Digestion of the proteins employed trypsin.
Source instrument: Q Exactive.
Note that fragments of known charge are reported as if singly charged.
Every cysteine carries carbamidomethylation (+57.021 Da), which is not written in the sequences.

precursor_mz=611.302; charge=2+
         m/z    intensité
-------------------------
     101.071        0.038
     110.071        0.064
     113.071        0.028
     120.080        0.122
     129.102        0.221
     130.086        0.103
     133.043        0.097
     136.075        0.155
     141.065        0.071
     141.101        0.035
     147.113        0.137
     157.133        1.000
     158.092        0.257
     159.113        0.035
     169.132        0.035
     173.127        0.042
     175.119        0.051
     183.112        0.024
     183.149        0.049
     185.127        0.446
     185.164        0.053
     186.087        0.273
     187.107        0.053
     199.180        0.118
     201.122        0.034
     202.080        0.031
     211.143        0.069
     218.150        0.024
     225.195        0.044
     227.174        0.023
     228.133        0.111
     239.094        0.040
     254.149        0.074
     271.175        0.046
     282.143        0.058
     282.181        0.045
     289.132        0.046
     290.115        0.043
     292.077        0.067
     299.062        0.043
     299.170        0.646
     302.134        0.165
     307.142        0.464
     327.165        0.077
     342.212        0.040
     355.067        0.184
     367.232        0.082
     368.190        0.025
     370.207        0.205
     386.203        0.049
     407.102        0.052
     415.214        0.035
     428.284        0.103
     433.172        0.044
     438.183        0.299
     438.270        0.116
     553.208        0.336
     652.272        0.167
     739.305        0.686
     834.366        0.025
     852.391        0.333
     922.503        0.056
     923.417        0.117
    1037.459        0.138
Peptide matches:
1) ALNALSVDMCK, 99%
Mods: only the fixed ones; Chemical formula: C50H88N14O17S2; Theoretical neutral mass: 1220.5893 Da; Explained intensity: 76%; Neutral mass: 1220.589 Da; Residues the ladder does not order: A1-L2
Ion assignments:
y1-H2O	129.102
y1-NH3	130.086
imm(C(cam))	133.043
y1	147.113
a2	157.133
internal-NA-CO	158.092
internal-SV-CO	159.113
internal-LS-CO	173.127
internal-LS-H2O	183.112
b2	185.127
internal-NA	186.087
internal-SV	187.107
internal-LS	201.122
internal-LN	228.133
a3	271.175
b3-NH3	282.143
y2-H2O	289.132
y2-NH3	290.115
internal-MC	292.077
b3	299.170
internal-SVD	302.134
y2	307.142
a4	342.212
b4	370.207
internal-NALS	386.203
internal-DMC	407.102
internal-LSVD	415.214
internal-SVDM	433.172
y3	438.183
y4	553.208
y5	652.272
y6	739.305
y7	852.391